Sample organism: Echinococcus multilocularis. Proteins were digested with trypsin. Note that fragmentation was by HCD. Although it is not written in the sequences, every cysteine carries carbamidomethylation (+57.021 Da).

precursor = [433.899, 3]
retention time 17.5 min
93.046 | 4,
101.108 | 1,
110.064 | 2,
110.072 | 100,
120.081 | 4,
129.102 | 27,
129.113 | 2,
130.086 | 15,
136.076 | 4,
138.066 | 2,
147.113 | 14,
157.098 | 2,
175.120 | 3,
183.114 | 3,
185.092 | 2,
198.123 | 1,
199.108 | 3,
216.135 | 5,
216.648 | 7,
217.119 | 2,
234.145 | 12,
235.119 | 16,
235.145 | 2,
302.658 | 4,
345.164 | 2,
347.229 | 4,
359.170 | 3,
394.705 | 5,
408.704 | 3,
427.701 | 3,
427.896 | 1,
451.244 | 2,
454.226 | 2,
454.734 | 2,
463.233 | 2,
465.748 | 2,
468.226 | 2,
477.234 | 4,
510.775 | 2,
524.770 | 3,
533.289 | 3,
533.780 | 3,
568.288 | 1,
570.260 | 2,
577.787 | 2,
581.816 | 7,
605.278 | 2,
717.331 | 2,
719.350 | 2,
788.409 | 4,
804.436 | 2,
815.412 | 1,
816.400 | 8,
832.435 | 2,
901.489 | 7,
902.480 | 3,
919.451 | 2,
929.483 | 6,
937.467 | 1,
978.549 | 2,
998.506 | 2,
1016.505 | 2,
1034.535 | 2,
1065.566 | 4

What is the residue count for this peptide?
Length: 11 residues.

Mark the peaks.
147.113 y1 | 234.145 y2 | 347.229 y3 | 978.549 y8 | 1065.566 y9 | 533.289 y9²⁺ | 581.816 y10²⁺ | 235.119 b2 | 427.701 b7²⁺ | 477.234 b8²⁺ | 533.780 b9²⁺ | 129.102 y1-H2O | 130.086 y1-NH3 | 216.135 y2-H2O | 217.119 y2-NH3 | 345.164 b6-H2O²⁺ | 468.226 b8-H2O²⁺ | 524.770 b9-H2O²⁺ | 568.288 b10-H2O²⁺ | 427.896 prec-H2O³⁺ | 157.098 internal PS-CO | 185.092 internal PS | 570.260 internal PSNDR | 717.331 internal PSNDRF | 101.108 Imm-K | 110.072 Imm-H | 120.081 Imm-F | 129.113 Imm-R

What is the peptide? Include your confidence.
HPSNDRFVLSK
Posterior probability: 99%

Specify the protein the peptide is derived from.
transketolase (tkt, Q8I7C2), residues 58 to 68; it is shared, with other genes numbering 1.

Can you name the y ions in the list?
y1, y2, y3, y8, y9 and y10.

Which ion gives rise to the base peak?
It is Imm-H at m/z 110.072: the immonium ion of histidine.

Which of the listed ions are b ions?
b2, b7, b8 and b9.